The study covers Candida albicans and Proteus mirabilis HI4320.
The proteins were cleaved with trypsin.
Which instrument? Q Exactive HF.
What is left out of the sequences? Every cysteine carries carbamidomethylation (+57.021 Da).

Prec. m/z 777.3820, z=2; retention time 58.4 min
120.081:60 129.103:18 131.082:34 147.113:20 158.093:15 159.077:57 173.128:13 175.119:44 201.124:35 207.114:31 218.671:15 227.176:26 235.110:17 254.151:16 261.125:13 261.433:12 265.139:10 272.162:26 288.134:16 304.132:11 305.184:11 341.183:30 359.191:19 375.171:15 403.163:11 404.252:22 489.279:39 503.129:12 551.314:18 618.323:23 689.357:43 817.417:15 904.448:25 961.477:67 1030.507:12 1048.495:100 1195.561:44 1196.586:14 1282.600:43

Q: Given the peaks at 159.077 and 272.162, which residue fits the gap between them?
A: Subtraction gives 113.085, which matches the residue mass of leucine or isoleucine (L/I) (113.084).

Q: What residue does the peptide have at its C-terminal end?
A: Arginine, symbol R.

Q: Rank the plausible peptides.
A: SALSFSGSQAENSLR 0.99

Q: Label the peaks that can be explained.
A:
175.119  y1
489.279  y4
618.323  y5
689.357  y6
817.417  y7
904.448  y8
961.477  y9
1048.495  y10
1195.561  y11
1282.600  y12
159.077  b2
272.162  b3
359.191  b4
158.093  y1-NH3
1030.507  y10-H2O
254.151  b3-H2O
341.183  b4-H2O
131.082  a2
173.128  int LS-CO
201.124  int LS
207.114  int SF-CO
235.110  int SF
120.081  immonium F

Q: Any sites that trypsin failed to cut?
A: There are none.

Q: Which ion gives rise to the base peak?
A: Peak m/z 1048.495 -> y10: the last 10 residues (SGSQAENSLR), charge 1+.

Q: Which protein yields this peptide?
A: Aga operon transcriptional repressor (DeoR-family transcriptional regulator) (agaR, B4F1F1, Proteus mirabilis), residues 149 to 163.

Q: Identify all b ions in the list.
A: b2, b3 and b4.